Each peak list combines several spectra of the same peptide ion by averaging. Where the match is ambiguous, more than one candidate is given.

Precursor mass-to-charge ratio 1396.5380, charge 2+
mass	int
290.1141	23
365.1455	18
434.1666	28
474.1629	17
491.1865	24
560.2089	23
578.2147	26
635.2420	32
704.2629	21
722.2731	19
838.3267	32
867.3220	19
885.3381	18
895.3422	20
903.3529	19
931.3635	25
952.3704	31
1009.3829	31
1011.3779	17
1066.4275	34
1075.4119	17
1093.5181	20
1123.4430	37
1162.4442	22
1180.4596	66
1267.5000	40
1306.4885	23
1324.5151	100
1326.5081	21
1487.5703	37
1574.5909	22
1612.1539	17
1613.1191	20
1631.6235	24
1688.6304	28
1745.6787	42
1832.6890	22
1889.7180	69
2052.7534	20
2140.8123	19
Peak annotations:
- 838.3267: y9
- 895.3422: y10 +G
- 952.3704: y11 +G
- 1009.3829: y12 +G
- 1066.4275: y13 +G
- 1123.4430: y14 +G
- 1180.4596: y15 +G
- 1267.5000: y16 +S
- 1324.5151: y17 +G
- 1487.5703: y18 +Y
- 1574.5909: y19 +S
- 1631.6235: y20 +G
- 1688.6304: y21 +G
- 1745.6787: y22 +G
- 1832.6890: y23 +S
- 1889.7180: y24 +G
- 2052.7534: y25 +Y
- 365.1455: b4
- 903.3529: b10
- 1162.4442: y15-H2O
- 1306.4885: y17-H2O
- 290.1141: b3-H2O
- 434.1666: b5-H2O
- 491.1865: b6-H2O
- 635.2420: b8-H2O
- 722.2731: b9-H2O
- 885.3381: b10-H2O
Call: GSYGSGGSSYGSGGGSYGSGGGGGGHGSYGSGSS 99%
Calculated mass: 2791.0615 Da | Share of listed intensity explained: 77% | Cleavages seen: 18 of 33 | Source protein: Keratin, type II cytoskeletal 1 (KRT1, P04264) | Residues: 550-583 | Taxon: Homo sapiens | Order not shown by the fragments: G1-G4, S5-S9, H26-S34

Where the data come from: The sample analysed here came from Homo sapiens. Fragmentation was done with HCD.